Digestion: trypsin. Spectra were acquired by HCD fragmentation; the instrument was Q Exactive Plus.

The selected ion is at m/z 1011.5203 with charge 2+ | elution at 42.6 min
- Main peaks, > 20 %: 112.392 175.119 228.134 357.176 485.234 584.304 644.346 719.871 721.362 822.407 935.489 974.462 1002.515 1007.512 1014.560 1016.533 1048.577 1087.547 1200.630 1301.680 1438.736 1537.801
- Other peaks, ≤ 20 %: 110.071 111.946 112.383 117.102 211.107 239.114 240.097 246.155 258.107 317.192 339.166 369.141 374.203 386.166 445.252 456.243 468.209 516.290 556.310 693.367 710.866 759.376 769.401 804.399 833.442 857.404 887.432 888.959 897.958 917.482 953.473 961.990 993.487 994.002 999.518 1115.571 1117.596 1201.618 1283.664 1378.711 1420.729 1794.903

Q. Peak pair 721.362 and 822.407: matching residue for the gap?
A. Delta = 101.045; match: threonine (T) (residue mass 101.048).

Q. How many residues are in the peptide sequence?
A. 18 residues.

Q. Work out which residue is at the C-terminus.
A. Arginine, written R.

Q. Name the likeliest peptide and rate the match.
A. VQEQVHTLLSQDQAQAAR (prob. 0.99)

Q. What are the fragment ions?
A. 110.071 -> immonium H, 175.119 -> y1+, 211.107 -> b2-NH3+, 228.134 -> b2+, 239.114 -> internal HT, 240.097 -> internal QE-H2O, 246.155 -> y2+, 258.107 -> internal QE, 317.192 -> y3+, 339.166 -> b3-H2O+, 357.176 -> b3+, 386.166 -> internal QEQ, 445.252 -> y4+, 468.209 -> b4-NH3+, 485.234 -> b4+, 516.290 -> y5+, 556.310 -> a5+, 584.304 -> b5+, 644.346 -> y6+, 693.367 -> a6+, 710.866 -> y13-H2O++, 719.871 -> y13++, 721.362 -> b6+, 759.376 -> y7+, 769.401 -> y14++, 804.399 -> b7-H2O+, 822.407 -> b7+, 833.442 -> y15++, 887.432 -> y8+, 897.958 -> y16++, 917.482 -> b8-H2O+, 935.489 -> b8+, 953.473 -> y17-NH3++, 961.990 -> y17++, 974.462 -> y9+, 1002.515 -> p-H2O++, 1048.577 -> b9+, 1087.547 -> y10+, 1117.596 -> b10-H2O+, 1200.630 -> y11+, 1283.664 -> y12-H2O+, 1301.680 -> y12+, 1420.729 -> y13-H2O+, 1438.736 -> y13+, 1537.801 -> y14+, 1794.903 -> y16+

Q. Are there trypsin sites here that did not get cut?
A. There are none.

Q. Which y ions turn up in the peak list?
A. y1, y2, y3, y4, y5, y6, y7, y8, y9, y10, y11, y12, y13, y14, y15, y16 and y17.